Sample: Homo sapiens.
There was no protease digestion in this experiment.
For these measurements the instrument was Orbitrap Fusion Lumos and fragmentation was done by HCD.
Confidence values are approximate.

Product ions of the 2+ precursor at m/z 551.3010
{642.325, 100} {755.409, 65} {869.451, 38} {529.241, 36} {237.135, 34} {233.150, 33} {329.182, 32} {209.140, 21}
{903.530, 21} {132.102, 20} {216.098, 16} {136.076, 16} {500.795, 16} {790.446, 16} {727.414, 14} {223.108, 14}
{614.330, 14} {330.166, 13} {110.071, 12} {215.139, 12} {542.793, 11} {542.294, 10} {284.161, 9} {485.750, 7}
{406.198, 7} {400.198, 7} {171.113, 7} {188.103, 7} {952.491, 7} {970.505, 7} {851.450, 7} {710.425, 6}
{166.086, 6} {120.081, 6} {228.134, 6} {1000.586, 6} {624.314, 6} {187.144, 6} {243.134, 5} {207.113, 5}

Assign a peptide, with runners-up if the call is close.
HVYELLNTI
Conf.: confident, 99%

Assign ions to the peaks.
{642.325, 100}[b5] {755.409, 65}[b6] {869.451, 38}[b7] {529.241, 36}[b4] {237.135, 34}[b2] {233.150, 33}[y2] {329.182, 32}[y3-H2O] {209.140, 21}[a2]
{903.530, 21}[unassigned] {132.102, 20}[y1] {216.098, 16}[NT internal] {136.076, 16}[imm(Y)] {500.795, 16}[unassigned] {790.446, 16}[unassigned] {727.414, 14}[a6] {223.108, 14}[unassigned]
{614.330, 14}[a5] {330.166, 13}[y3-NH3] {110.071, 12}[imm(H)] {215.139, 12}[y2-H2O] {542.793, 11}[prec-NH3++] {542.294, 10}[prec-H2O++] {284.161, 9}[unassigned] {485.750, 7}[b8++]
{406.198, 7}[YEL internal] {400.198, 7}[b3] {171.113, 7}[unassigned] {188.103, 7}[NT-CO internal] {952.491, 7}[b8-H2O] {970.505, 7}[b8] {851.450, 7}[unassigned] {710.425, 6}[unassigned]
{166.086, 6}[unassigned] {120.081, 6}[unassigned] {228.134, 6}[LN internal] {1000.586, 6}[unassigned] {624.314, 6}[b5-H2O] {187.144, 6}[unassigned] {243.134, 5}[EL internal] {207.113, 5}[unassigned]

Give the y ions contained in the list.
y1 and y2.

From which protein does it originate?
Nck-associated protein 1-like (NCKAP1L, P55160), residues 104 to 112.

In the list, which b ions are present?
b2, b3, b4, b5, b6, b7 and b8.